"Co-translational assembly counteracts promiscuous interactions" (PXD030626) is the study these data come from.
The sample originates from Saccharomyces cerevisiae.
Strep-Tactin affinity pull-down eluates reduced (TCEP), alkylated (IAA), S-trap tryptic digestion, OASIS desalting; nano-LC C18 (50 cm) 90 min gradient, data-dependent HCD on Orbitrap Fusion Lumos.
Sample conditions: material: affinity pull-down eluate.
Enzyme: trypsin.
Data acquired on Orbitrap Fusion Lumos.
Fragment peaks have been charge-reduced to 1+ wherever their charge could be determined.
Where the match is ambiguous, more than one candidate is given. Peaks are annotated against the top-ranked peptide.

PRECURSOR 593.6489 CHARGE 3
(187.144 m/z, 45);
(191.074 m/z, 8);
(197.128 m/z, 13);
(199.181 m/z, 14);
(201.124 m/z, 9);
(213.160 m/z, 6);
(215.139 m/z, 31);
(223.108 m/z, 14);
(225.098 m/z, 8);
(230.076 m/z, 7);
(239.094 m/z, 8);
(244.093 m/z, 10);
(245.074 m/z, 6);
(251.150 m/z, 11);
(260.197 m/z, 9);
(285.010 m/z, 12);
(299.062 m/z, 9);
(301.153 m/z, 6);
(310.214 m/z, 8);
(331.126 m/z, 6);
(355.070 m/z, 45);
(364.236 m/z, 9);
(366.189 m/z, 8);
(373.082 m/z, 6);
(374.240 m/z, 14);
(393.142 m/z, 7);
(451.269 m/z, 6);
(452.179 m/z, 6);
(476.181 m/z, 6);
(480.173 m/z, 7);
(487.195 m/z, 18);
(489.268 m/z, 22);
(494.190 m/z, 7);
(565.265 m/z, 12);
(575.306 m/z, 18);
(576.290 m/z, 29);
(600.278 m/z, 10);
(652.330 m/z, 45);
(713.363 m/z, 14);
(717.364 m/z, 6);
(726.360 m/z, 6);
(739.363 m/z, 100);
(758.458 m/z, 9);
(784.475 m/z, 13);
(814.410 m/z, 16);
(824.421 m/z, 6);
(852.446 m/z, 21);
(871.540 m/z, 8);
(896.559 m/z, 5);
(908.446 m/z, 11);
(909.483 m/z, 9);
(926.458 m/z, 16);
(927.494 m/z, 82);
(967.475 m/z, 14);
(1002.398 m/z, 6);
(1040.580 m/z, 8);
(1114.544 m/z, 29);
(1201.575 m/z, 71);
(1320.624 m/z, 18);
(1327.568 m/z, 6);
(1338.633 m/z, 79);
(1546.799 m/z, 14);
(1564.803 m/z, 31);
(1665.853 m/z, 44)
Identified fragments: 187.144 a(2), 197.128 b(2)-H2O, 201.124 internal-IS, 215.139 b(2), 225.098 internal-HS, 230.076 internal-DN, 251.150 internal-LH, 260.197 y(2), 310.214 b(3)-H2O, 364.236 internal-LLH, 374.240 y(3), 393.142 internal-YDN, 451.269 internal-LLHS, 480.173 internal-SYDN, 487.195 internal-HSFD, 489.268 y(4), 652.330 y(5), 717.364 y(12)-H2O(2+), 726.360 y(12)(2+), 739.363 y(6), 824.421 y(14)-H2O(2+), 852.446 y(7), 909.483 b(8)-H2O, 927.494 b(8), 967.475 y(8), 1040.580 b(9), 1114.544 y(9), 1201.575 y(10), 1320.624 y(11)-H2O, 1338.633 y(11), 1546.799 y(13)-H2O, 1564.803 y(13), 1665.853 y(14)
Peptide call: LTLLHSFDISYDNLK
ID confidence: firm
Chemical formula: C82H127N19O25
Share of listed intensity explained: 70%
Backbone bonds with an ion: 13 of 14
Protein match: U3 small nucleolar RNA-associated protein 8 (UTP8, P53276)
Position in protein: 203-217
Observed mass: 1777.925 Da
Order taken from the database: L14-K15